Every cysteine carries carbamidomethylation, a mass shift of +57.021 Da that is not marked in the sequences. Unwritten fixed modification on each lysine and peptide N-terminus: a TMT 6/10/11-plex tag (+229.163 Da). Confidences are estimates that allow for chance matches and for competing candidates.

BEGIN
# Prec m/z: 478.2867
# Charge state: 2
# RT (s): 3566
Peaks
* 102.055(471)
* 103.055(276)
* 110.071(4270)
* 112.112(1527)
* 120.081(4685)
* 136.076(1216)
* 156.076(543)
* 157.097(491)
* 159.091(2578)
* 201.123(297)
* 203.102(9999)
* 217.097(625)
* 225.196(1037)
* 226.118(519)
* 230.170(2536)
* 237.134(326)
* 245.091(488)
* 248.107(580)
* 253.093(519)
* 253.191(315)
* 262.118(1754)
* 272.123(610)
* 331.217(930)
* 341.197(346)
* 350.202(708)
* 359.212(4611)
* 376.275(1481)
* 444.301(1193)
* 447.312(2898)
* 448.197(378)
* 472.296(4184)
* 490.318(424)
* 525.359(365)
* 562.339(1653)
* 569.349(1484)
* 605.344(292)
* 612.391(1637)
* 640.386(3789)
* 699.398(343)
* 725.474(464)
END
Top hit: EIPAIPS
Probability: 95%
Modified residues: only the fixed ones
Chemical formula: C41[13C]4H75N8[15N]O13
Intensity explained: 49%
Cleavage: one end was not made by the enzyme
Annotated peaks: Imm-E 102.06; y2 203.10; cleaved tag 230.17; a1 331.22; b1 359.21; a2 444.30; b2 472.30; b3 569.35; a4 612.39; b4 640.39

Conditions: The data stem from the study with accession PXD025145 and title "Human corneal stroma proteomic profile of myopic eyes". Organism of origin: Homo sapiens. Cross-sectional case-control study comparing the corneal stroma proteome of eyes with low versus high myopia, using lenticules removed during small incision lenticule extraction surgery. Nine eyes per group were pooled into three mixtures per group, labelled with TMT and analysed together in one multiplex split into fractions; key proteins were validated by PRM. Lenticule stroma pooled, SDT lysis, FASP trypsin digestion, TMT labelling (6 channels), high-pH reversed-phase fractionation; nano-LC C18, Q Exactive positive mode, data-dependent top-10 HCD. Proteolysis was carried out with trypsin. The spectra come from Q Exactive, and fragmentation was by HCD.